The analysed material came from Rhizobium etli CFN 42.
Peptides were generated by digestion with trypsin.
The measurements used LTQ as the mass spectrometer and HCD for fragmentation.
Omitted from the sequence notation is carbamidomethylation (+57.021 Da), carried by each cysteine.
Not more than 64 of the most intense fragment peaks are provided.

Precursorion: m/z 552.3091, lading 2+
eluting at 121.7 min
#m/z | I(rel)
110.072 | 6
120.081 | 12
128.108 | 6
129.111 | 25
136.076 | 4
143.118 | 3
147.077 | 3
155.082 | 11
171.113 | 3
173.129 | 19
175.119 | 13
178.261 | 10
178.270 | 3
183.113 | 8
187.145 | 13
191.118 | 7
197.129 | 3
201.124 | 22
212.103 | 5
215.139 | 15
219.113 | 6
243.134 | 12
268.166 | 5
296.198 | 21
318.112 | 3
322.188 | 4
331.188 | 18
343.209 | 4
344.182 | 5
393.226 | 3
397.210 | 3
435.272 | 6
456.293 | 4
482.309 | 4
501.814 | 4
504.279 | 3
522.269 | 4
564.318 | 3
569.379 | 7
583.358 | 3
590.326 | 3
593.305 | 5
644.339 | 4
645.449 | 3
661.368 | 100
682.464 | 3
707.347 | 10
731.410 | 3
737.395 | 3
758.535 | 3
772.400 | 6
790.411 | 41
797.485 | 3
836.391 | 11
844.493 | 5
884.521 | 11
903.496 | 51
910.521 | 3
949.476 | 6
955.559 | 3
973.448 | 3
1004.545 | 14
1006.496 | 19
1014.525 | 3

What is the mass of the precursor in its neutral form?
It comes to 1102.604 Da, via (m/z − 1.00728) × 2.

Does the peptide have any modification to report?
Negative.

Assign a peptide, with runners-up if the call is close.
VTIEPELFR (very high)

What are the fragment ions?
120.081 is imm. F, 173.129 is a2, 175.119 is y1, 183.113 is b2-H2O, 187.145 is int(TI-CO), 197.129 is int(TI-H2O), 201.124 is b2, 215.139 is int(TI), 243.134 is int(IE), 296.198 is b3-H2O, 322.188 is y2, 331.188 is y5²⁺, 344.182 is int(TIE), 435.272 is y3, 564.318 is y4, 644.339 is y5-NH3, 661.368 is y5, 772.400 is y6-H2O, 790.411 is y6, 903.496 is y7, 1004.545 is y8